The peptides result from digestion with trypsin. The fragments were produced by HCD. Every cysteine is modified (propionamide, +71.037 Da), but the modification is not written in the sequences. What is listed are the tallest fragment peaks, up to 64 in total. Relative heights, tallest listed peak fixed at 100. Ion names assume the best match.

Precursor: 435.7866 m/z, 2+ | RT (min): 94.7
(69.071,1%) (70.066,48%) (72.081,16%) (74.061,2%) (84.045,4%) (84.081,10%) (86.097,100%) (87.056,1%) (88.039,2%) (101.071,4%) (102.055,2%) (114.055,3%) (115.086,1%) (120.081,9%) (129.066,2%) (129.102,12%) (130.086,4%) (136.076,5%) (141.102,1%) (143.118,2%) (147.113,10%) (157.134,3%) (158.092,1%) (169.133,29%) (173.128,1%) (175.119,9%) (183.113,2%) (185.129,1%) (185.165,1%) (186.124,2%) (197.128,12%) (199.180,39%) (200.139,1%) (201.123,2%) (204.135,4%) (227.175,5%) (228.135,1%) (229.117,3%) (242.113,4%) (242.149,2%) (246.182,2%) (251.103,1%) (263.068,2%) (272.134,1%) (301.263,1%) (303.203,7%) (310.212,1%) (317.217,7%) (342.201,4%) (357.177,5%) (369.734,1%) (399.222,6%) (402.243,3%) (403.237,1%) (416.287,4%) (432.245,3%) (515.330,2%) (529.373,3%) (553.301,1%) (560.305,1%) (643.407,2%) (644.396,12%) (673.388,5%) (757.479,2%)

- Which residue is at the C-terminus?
  K (lysine).

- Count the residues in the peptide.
  Length: 8 residues.

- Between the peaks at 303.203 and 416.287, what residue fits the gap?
  A residue mass of 113.084, that of leucine or isoleucine (L/I), matches the observed gap of 113.084.

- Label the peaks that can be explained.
  72.081 → imm. V
84.081 → imm. K-NH3
86.097 → imm. L/I
129.102 → y1-H2O
130.086 → y1-NH3
147.113 → y1
199.180 → a2
201.123 → int IN[Deamidated]-CO
227.175 → b2
229.117 → int IN[Deamidated]
246.182 → y2
303.203 → y3
342.201 → b3
399.222 → int N[Deamidated]LLG
416.287 → y4
529.373 → y5
644.396 → y6
757.479 → y7

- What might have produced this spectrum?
  1) LIN[Deamidated]LLGVK | 0.99

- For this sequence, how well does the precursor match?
  Calculation gives m/z 435.7866, hence an error of 0.0 ppm.

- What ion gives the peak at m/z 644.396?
  m/z: 644.396 | Ion: y6 | Description: the last 6 residues (NLLGVK), charge 1+

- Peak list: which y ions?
  y1, y2, y3, y4, y5, y6 and y7.

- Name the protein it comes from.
  Tr-type G domain-containing protein (PANT1444_LOCUS10410, A0A7S0ELL7, Phaeocystis antarctica), residues 147 to 154.